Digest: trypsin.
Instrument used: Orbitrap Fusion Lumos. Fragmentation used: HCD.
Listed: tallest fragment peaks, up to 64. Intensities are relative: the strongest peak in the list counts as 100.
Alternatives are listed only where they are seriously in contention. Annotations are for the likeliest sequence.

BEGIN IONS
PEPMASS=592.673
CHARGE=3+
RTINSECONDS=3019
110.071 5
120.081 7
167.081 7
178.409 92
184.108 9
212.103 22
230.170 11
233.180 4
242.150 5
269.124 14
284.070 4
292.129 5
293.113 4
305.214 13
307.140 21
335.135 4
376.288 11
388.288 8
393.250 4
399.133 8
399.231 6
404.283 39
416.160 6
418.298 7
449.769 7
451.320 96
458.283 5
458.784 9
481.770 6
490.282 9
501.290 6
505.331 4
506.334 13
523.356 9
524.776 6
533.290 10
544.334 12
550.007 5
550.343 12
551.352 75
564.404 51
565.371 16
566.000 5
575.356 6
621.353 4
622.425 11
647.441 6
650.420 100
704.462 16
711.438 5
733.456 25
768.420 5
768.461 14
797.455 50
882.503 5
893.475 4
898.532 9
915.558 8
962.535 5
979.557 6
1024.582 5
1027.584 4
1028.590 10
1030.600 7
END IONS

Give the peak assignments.
b(3) 650.420, y(1) 451.320, b(2) 551.352, y(2) 564.404, b(4) 797.455, b(1) 404.283, b(4)-CH4SO 733.456, internal PN 212.103, y(4)-CH4SO 704.462, y(4) 768.461, internal PNG 269.124, tag ion 305.214, a(3) 622.425, a(1) 376.288, y(6)^2 490.282, internal PN-CO 184.108, a(2) 523.356, y(6)-CH4SO 915.558, Imm-F 120.081, internal M[+15.9949]PNG 416.160, y(6)-NH3^2 481.770, y(6) 979.557, y(3)-CH4SO 647.441, y(6)-CH4SO^2 458.283, y(6)-NH3 962.535, y(3) 711.438, y(5) 882.503

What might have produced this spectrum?
[+304.2071]-VFVM[+15.9949]PNGM[+15.9949]LK[+304.2071], 0.99